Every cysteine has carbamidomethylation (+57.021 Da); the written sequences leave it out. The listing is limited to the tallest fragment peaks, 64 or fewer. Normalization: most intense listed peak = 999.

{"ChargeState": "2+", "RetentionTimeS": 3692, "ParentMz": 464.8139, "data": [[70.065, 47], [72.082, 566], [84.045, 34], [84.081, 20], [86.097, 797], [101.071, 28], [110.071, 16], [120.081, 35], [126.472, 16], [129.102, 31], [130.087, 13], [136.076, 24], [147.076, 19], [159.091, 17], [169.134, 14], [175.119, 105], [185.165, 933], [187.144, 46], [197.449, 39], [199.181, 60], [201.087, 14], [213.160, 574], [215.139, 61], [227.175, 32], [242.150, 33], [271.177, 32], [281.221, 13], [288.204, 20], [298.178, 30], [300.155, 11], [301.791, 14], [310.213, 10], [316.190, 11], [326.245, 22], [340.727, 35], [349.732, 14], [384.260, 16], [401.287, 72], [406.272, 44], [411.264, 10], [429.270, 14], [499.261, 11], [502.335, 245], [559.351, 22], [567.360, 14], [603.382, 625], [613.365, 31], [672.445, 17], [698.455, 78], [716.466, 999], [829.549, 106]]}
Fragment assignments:
* 716.466 = y6
* 185.165 = a2
* 86.097 = imm(L/I)
* 603.382 = y5
* 213.160 = b2
* 72.082 = imm(V)
* 502.335 = y4
* 829.549 = y7
* 175.119 = y1
* 698.455 = y6-H2O
* 401.287 = y3
* 215.139 = internal LT
* 199.181 = internal LL-CO
* 187.144 = internal LT-CO
* 406.272 = y7-H2O(2+)
* 227.175 = internal LL
* 271.177 = y2-NH3
* 326.245 = b3
* 288.204 = y2
* 384.260 = y3-NH3
* 349.732 = y6-H2O(2+)
* 429.270 = internal LLTT
Proposed sequence: VLLTTLLR [high]
Mods: none
Elemental formula: C43H81N11O11
Monoisotopic mass: 927.6117 Da
From protein: Spindle pole body component (SMACR_01693, A0A8S9A4K5)
Organism: Sordaria macrospora
Stretches of unproven order: none

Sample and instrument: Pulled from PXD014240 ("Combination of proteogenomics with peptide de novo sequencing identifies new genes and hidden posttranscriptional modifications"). The origin of the sample is Sordaria macrospora. The peptides come from proteins digested with trypsin.